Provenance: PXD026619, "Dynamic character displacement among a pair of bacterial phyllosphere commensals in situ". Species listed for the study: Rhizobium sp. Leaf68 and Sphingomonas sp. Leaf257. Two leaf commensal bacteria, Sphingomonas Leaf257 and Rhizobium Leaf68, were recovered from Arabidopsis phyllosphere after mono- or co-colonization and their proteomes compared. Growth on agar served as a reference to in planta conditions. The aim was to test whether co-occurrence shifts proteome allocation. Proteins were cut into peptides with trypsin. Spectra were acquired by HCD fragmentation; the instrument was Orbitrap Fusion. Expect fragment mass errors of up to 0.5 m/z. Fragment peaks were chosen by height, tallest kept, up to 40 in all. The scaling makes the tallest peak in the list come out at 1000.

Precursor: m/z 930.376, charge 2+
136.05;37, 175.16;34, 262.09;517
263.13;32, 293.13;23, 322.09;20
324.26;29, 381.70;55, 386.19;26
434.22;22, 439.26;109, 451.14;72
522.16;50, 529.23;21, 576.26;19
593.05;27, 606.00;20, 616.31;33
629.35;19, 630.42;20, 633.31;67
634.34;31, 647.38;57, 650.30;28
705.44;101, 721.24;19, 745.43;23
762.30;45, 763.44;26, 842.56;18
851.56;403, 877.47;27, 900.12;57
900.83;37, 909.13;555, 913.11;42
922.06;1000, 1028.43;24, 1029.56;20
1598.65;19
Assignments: 175.16 (y1); 262.09 (y2); 647.38 (y5); 762.30 (y6); 877.47 (y7); 705.44 (y13²⁺); 851.56 (y15²⁺); 322.09 (b2); 451.14 (b3); 522.16 (b4); 593.05 (b5); 650.30 (b6); 721.24 (b7); 1598.65 (b14); 629.35 (y5-H2O); 630.42 (y5-NH3); 745.43 (y6-NH3); 633.31 (b6-NH3); 136.05 (immonium Y); 763.44 (y6 iso1)
Candidate peptides: {"[+43.0058]-DYEAAGAFDDDRNDSR": "strong, 85%", "another sequence or form": "very weak, 15%"}
PTMs: carbamylation on the N-terminus; Monoisotopic mass: 1858.7354 Da; Share of listed intensity explained: 43%; Cleavages seen: 12 of 15; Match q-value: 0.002; Observed mass: 1858.737 Da